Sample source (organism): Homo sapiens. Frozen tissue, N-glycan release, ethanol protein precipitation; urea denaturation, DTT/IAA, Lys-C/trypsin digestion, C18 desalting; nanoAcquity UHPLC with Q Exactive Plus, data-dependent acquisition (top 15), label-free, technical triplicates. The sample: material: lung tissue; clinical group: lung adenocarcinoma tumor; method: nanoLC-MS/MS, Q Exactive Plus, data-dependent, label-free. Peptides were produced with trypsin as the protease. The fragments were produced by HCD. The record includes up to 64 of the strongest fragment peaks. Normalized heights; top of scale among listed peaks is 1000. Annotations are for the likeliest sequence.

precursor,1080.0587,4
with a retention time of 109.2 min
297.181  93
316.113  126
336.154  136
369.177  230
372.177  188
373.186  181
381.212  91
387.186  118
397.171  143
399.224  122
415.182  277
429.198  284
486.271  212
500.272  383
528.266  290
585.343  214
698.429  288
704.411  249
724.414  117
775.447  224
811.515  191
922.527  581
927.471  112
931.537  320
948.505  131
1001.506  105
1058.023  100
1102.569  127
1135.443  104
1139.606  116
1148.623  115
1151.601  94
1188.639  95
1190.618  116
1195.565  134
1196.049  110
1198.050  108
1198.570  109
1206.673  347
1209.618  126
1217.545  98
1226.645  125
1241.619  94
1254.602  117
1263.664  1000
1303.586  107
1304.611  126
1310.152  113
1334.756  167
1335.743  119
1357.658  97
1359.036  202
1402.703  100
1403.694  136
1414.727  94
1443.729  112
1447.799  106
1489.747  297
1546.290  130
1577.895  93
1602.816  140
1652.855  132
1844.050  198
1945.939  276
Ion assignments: 316.113 internal-EEG; 372.177 b3; 415.182 internal-EEGV; 429.198 b4; 500.272 a5; 528.266 b5; 704.411 y6; 724.414 y13^2; 775.447 y7; 922.527 y17^2; 931.537 y9; 1139.606 y32^3; 1151.601 y21^2; 1188.639 y33^3; 1206.673 y11; 1310.152 y24^2; 1334.756 y12; 1359.036 y38^3; 1402.703 y26^2; 1489.747 y28^2; 1546.290 y29^2; 1602.816 y30^2; 1844.050 y17
Leading candidate: IEEGVPQ[Deamidated]FLVLISSGKSDDEVDDPAVELKQFGVAPFTIAR, probability 65% / IEEGVPQFLVLISSGKSDDEVDDPAVELKQFGVAPFTIAR isolated at M+1, probability 25%
A deamidated peptide is hard to tell from a heavier isotope of the unmodified one.
From protein: Collagen alpha-3(VI) chain (COL6A3, P12111)
Residues: 1332-1371
Protein's organism: Homo sapiens